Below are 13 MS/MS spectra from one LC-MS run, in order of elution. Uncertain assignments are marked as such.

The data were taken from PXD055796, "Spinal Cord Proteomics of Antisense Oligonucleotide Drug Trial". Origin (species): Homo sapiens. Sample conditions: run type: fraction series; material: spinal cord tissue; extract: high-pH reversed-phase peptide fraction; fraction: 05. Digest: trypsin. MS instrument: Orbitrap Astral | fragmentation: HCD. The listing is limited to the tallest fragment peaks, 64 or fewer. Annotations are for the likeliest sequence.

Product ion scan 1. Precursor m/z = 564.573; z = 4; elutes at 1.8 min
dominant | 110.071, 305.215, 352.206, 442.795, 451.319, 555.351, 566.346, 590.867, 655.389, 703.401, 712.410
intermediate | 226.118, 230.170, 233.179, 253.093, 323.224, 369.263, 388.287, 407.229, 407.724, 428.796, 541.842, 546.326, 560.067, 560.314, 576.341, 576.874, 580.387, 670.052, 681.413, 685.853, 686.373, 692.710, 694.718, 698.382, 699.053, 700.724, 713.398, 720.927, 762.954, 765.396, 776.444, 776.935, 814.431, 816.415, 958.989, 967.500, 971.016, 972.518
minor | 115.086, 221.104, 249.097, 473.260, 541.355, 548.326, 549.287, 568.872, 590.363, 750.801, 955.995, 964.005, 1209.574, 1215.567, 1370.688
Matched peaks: 451.319 [y1], 566.346 [y2], 703.401 [y3], 352.206 [y3^2], 473.260 [y5^2], 1370.688 [y9], 685.853 [y9^2], 369.263 [b1^2], 442.795 [b2^2], 555.351 [b4^2], 590.867 [b5^2], 655.389 [b6^2], 712.410 [b7^2], 776.444 [b8^2], 686.373 [y3-NH3], 814.431 [y4-NH3], 407.229 [y4-H2O^2], 407.724 [y4-NH3^2], 560.067 [p-NH3^4], 226.118 [PQ internal], 253.093 [HD internal], 110.071 [Imm-H], 305.215 [tag ion], 560.314 [p-NH3^4 M+1]
Rank 1: [TMTpro]-K[TMTpro]FPQAENQHDK[TMTpro] as its M+1 isotope
Probability: 99%
Close rivals: none close
Formula: C82[13C]21H163N21[15N]6O28

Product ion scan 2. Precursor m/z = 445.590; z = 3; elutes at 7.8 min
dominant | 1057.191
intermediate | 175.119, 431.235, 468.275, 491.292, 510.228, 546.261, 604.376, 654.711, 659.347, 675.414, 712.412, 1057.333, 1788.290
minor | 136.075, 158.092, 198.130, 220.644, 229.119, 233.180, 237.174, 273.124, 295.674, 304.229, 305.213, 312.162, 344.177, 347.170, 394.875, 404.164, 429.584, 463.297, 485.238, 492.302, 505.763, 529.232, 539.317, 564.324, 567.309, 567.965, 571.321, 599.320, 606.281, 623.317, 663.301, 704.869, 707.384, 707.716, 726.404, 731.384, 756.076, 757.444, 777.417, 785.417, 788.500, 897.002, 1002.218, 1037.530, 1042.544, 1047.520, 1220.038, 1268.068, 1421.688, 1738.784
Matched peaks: 175.119 [y1], 431.235 [y4], 546.261 [y5], 659.347 [y6], 491.292 [b1], 604.376 [b2], 675.414 [b3], 788.500 [b4], 158.092 [y1-NH3], 529.232 [y5-NH3], 463.297 [a1], 305.213 [tag ion]
Rank 1: [TMTpro]-WLAIDANAR as its M+1 isotope
Probability: 99%
Close rivals: none close
Formula: C54[13C]7H97N15[15N]2O16

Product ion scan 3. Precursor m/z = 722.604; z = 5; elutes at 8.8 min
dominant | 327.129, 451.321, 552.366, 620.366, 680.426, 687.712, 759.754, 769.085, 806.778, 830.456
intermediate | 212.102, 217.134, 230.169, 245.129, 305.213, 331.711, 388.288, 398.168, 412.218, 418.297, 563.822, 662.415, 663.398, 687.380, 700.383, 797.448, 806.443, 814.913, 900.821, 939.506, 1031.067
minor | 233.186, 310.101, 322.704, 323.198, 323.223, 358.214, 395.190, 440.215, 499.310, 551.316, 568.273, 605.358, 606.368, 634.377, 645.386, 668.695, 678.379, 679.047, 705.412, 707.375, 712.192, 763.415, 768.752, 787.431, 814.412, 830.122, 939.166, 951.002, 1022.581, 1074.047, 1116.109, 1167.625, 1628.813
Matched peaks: 451.321 [y1], 552.366 [y2], 680.426 [y3], 1022.581 [y6], 499.310 [b3^2], 563.822 [b4^2], 620.366 [b5^2], 700.383 [b6^2], 1628.813 [b9], 814.913 [b9^2], 1031.067 [b10^2], 687.712 [b10^3], 769.085 [b12^3], 806.778 [b13^3], 830.456 [b14^3], 900.821 [b16^3], 939.166 [b17^3], 662.415 [y3-H2O], 663.398 [y3-NH3], 331.711 [y3-H2O^2], 551.316 [y7-H2O^2], 212.102 [PN internal], 217.134 [PF-CO internal], 245.129 [PF internal], 327.129 [PND internal], 358.214 [PFL internal], 398.168 [APND internal], 440.215 [PNDL internal], 568.273 [PNDLQ internal], 605.358 [GDK[TMTpro] internal], 645.386 [DK[TMTpro]P internal], 305.213 [tag ion], 939.506 [b17^3 M+1]
Rank 1: [TMTpro]-K[TMTpro]MEEIC[Carbamidomethyl]GGDK[TMTpro]PFLAPNDLQTK[TMTpro] as its M+1 isotope
Probability: 99%
Close rivals: none close
Formula: C135[13C]28H267N31[15N]8O46S2

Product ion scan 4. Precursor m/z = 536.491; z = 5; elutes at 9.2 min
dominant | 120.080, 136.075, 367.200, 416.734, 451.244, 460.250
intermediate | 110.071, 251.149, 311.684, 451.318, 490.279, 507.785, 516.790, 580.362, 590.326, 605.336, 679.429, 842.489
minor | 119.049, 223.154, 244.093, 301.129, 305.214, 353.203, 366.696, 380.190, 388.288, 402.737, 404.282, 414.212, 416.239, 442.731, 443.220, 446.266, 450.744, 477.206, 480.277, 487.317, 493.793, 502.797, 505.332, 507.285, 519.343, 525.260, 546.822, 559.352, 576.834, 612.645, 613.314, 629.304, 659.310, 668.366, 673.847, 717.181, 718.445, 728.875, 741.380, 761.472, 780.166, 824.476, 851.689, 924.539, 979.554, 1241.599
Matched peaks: 451.318 [y1], 580.362 [y2], 679.429 [y3], 842.489 [y4], 979.554 [y5], 490.279 [y5^2], 546.822 [y6^2], 668.366 [y8^2], 605.336 [b2], 367.200 [b3^2], 416.734 [b4^2], 460.250 [b5^2], 516.790 [b6^2], 590.326 [b7^2], 728.875 [b9^2], 612.645 [b12^3], 824.476 [y4-H2O], 741.380 [y9-NH3^2], 451.244 [b5-H2O^2], 507.785 [b6-H2O^2], 223.154 [LH-CO internal], 244.093 [NE internal], 251.149 [LH internal], 301.129 [HY internal], 380.190 [ELH internal], 414.212 [LHY internal], 110.071 [Imm-H], 120.080 [Imm-F], 136.075 [Imm-Y], 305.214 [tag ion]
Rank 1: [TMTpro]-YHQVSLFYNELHYVEK[TMTpro] as its M+1 isotope
Probability: 99%
Close rivals: none close
Formula: C114[13C]14H187N25[15N]4O33

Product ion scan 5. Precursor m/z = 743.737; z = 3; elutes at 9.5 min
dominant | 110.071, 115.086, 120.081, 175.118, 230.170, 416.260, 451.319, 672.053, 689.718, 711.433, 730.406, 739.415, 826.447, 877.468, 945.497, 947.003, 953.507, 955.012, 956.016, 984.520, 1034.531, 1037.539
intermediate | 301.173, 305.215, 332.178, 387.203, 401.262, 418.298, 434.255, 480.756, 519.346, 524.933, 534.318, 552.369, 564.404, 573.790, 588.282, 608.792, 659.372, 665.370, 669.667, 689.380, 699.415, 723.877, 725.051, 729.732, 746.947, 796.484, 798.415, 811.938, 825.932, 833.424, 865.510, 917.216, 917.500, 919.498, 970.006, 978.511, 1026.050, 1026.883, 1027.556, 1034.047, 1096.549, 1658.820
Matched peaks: 451.319 [y1], 564.404 [y2], 711.433 [y3], 865.510 [y5], 659.372 [b4], 730.406 [b5], 877.468 [b6], 978.511 [b7], 120.081 [Imm-F], 305.215 [tag ion]
Rank 1: [TMTpro]-VTN[Ammonia-loss]GAFTGEISPGM[Oxidation]IK[TMTpro]
Probability: 45%
Close rivals: [TMTpro]-VTN[Ammonia-loss]GAFTGEISP[Oxidation]GMIK[TMTpro], probability 30%; something else, probability 25%

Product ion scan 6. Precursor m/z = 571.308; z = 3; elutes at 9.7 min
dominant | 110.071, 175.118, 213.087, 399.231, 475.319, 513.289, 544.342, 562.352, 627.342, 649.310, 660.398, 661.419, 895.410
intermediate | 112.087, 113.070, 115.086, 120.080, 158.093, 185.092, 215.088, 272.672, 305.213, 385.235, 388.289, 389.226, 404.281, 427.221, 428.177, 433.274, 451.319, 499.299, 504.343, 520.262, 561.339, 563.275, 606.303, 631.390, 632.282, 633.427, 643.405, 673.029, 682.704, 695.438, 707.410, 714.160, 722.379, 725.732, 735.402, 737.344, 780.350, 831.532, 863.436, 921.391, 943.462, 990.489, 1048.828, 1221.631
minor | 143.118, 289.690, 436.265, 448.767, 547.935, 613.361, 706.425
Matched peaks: 175.118 [y1], 389.226 [y3], 520.262 [y4], 649.310 [y5], 780.350 [y6], 404.281 [b1], 475.319 [b2], 562.352 [b3], 661.419 [b4], 831.532 [b6], 158.093 [y1-NH3], 632.282 [y5-NH3], 921.391 [y8-NH3], 544.342 [b3-H2O], 643.405 [b4-H2O], 633.427 [a4], 112.087 [Imm-R-NH3], 305.213 [tag ion]
Rank 1: [TMTpro]-VASVLGTMEMGR[Deamidated]R
Probability: 90%
Close rivals: none close
Formula: C65[13C]7H127N19[15N]2O22S2

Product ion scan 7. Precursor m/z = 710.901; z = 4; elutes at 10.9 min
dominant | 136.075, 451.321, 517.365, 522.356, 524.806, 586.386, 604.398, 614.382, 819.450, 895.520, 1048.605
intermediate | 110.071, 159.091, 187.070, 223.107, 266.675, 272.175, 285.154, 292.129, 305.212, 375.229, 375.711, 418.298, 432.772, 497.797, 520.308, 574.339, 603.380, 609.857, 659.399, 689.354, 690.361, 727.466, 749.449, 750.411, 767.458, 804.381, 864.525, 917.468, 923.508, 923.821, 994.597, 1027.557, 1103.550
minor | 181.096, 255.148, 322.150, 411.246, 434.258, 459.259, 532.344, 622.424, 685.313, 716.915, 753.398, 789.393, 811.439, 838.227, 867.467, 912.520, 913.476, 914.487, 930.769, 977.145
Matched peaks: 451.321 [y1], 614.382 [y2], 727.466 [y3], 864.525 [y4], 432.772 [y4^2], 1048.605 [y6], 524.806 [y6^2], 574.339 [y7^2], 609.857 [y8^2], 659.399 [y9^2], 923.508 [y14^2], 418.298 [b1], 517.365 [b2], 604.398 [b3], 767.458 [b4], 895.520 [b5], 994.597 [b6], 914.487 [y14-H2O^2], 586.386 [b3-H2O], 749.449 [b4-H2O], 187.070 [GE internal], 285.154 [NVA internal], 292.129 [YQ internal], 322.150 [PSH internal], 110.071 [Imm-H], 136.075 [Imm-Y], 305.212 [tag ion]
Rank 1: [TMTpro]-IVSYQVIGEDNVAVPSHLYK[TMTpro] as its M+1 isotope
Probability: 99%
Close rivals: none close
Formula: C118[13C]14H209N27[15N]4O37

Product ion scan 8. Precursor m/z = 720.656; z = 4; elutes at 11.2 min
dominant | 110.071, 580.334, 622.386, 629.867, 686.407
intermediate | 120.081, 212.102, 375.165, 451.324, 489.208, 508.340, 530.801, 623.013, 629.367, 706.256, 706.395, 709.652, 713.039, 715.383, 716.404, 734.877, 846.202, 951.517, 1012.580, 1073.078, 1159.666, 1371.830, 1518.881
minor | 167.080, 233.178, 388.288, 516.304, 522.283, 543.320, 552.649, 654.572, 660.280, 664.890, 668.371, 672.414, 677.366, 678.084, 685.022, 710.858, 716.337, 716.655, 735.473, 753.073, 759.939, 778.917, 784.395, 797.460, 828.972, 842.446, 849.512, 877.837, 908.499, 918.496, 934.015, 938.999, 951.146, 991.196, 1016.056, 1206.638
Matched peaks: 451.324 [y1], 508.340 [y2], 622.386 [y3], 735.473 [y4], 849.512 [y5], 1012.580 [y6], 530.801 [b6^2], 1159.666 [b7], 580.334 [b7^2], 629.867 [b8^2], 1371.830 [b9], 686.407 [b9^2], 1518.881 [b10], 759.939 [b10^2], 552.649 [b11^3], 934.015 [b13^2], 623.013 [b13^3], 677.366 [b14^3], 715.383 [b15^3], 753.073 [b16^3], 1206.638 [y8-NH3], 522.283 [b6-NH3^2], 212.102 [PN internal], 375.165 [PNY internal], 489.208 [PNYN internal], 716.337 [PNYNIN internal], 110.071 [Imm-H], 120.081 [Imm-F]
Rank 1: [TMTpro]-RDLEIEVVLFHPNYNINGK[TMTpro] as its M+1 isotope
Probability: 99%
Close rivals: none close
Formula: C119[13C]14H210N30[15N]4O36

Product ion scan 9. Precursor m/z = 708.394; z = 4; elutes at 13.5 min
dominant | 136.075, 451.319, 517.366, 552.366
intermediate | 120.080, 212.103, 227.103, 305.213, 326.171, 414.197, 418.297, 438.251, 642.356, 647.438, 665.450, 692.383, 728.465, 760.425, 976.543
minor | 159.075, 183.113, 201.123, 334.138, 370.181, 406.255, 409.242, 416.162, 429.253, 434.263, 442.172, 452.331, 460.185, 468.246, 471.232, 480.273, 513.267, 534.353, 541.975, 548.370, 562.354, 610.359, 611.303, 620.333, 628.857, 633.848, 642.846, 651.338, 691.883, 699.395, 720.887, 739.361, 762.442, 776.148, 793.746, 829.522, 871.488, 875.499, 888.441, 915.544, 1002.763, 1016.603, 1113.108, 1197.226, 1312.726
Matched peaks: 451.319 [y1], 552.366 [y2], 665.450 [y3], 915.544 [y5], 418.297 [b1], 517.366 [b2], 728.465 [b4], 875.499 [b5], 976.543 [b6], 534.353 [y2-H2O], 647.438 [y3-H2O], 183.113 [VT-H2O internal], 201.123 [VT internal], 212.103 [PN internal], 227.103 [PE internal], 326.171 [PEV internal], 414.197 [VGEQ internal], 460.185 [PNM[Oxidation]T internal], 611.303 [PEVVGE internal], 136.075 [Imm-Y], 305.213 [tag ion]
Rank 1: [TMTpro]-LVPNM[Oxidation]TPEVVGEQVTSYLTK[TMTpro] as its M+1 isotope
Probability: 99%
Close rivals: none close
Formula: C114[13C]14H211N25[15N]4O39S

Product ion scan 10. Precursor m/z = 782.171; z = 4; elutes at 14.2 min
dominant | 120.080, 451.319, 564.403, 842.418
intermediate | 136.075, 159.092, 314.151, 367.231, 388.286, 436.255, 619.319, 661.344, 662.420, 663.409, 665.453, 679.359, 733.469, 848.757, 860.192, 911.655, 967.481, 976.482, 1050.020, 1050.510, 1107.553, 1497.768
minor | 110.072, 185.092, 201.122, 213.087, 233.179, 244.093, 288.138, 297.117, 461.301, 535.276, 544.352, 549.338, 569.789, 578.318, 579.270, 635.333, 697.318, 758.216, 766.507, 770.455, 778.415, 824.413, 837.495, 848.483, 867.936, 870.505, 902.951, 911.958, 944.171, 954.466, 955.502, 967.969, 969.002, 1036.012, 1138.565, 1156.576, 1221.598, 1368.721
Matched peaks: 451.319 [y1], 564.403 [y2], 665.453 [y3], 766.507 [y4], 578.318 [b3], 679.359 [b4], 842.418 [b5], 955.502 [b6], 1156.576 [b8], 1368.721 [b10], 1497.768 [b11], 911.958 [b14^2], 976.482 [b15^2], 1050.020 [b16^2], 661.344 [b4-H2O], 824.413 [b5-H2O], 1138.565 [b8-H2O], 902.951 [b14-H2O^2], 967.481 [b15-H2O^2], 967.969 [b15-NH3^2], 1221.598 [b19-H2O^2], 110.072 [Imm-H], 120.080 [Imm-F], 136.075 [Imm-Y]
Rank 1: [TMTpro]-SEGTYLNSVIESHTEFIFTTIK[TMTpro] as its M+1 isotope
Probability: 99%
Close rivals: none close
Formula: C130[13C]14H224N28[15N]4O44

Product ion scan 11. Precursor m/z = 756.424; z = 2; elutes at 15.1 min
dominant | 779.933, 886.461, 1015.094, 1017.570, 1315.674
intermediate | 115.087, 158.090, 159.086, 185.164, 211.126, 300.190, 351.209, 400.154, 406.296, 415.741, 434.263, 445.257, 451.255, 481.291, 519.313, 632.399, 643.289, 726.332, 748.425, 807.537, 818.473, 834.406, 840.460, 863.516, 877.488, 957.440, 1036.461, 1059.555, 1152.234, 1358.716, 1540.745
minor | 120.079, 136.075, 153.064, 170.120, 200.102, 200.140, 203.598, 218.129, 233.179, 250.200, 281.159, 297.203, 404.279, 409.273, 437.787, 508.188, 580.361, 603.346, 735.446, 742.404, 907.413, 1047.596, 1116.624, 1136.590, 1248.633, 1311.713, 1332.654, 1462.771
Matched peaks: 404.279 [b1], 519.313 [b2], 632.399 [b3], 818.473 [b4], 1017.570 [b7], 1116.624 [b8], 136.075 [Imm-Y]
Rank 1: [TMTpro]-VDIWAAGVITY
Probability: 65%
Close rivals: something else, probability 35%

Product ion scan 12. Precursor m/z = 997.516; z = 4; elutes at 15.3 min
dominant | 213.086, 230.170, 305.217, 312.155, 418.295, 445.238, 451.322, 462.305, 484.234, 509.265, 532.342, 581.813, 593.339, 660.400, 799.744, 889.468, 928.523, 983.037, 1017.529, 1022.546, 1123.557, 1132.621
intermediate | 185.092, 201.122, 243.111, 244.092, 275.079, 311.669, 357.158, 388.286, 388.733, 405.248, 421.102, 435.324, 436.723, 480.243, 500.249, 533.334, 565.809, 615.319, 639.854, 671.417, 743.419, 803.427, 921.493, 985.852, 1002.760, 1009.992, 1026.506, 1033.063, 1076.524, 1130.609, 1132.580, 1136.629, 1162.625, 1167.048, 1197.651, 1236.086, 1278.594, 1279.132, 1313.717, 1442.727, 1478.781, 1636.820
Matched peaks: 451.322 [y1], 1162.625 [y7], 581.813 [y7^2], 418.295 [b1], 532.342 [b2], 660.400 [b3], 889.468 [b5], 1017.529 [b6], 1130.609 [b7], 671.417 [y3-CH4SO], 928.523 [y5-CH4SO], 312.155 [VPD internal], 305.217 [tag ion]
Rank 1: [TMTpro]-LNQNDQLLSVPDVINC[Carbamidomethyl]LTTTYDGLEQM[Oxidation]HK[TMTpro] as its M+3 isotope
Probability: 90%
Close rivals: none close
Formula: C159[13C]14H281N41[15N]4O57S2

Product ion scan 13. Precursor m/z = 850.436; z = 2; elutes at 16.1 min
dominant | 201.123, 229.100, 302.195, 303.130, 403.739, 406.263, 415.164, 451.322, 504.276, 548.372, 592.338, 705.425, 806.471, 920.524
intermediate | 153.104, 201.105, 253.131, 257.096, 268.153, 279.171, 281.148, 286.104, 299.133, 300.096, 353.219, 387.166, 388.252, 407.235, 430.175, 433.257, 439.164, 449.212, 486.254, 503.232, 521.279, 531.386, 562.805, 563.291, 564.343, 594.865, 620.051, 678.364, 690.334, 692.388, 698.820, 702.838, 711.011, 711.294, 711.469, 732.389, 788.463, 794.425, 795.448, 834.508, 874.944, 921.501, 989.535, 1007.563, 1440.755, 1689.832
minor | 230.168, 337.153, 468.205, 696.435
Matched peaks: 279.171 [y2], 406.263 [b1], 592.338 [b2], 705.425 [b3], 806.471 [b4], 920.524 [b5], 1007.563 [b6], 788.463 [b4-H2O], 989.535 [b6-H2O], 564.343 [a2], 299.133 [NSP internal], 303.130 [TNS internal], 415.164 [PMAD internal], 430.175 [NSPM internal]
Rank 1: [TMTpro]-TWITNSPMADLF
Probability: 99%
Close rivals: none close
Formula: C72[13C]7H119N15[15N]2O22S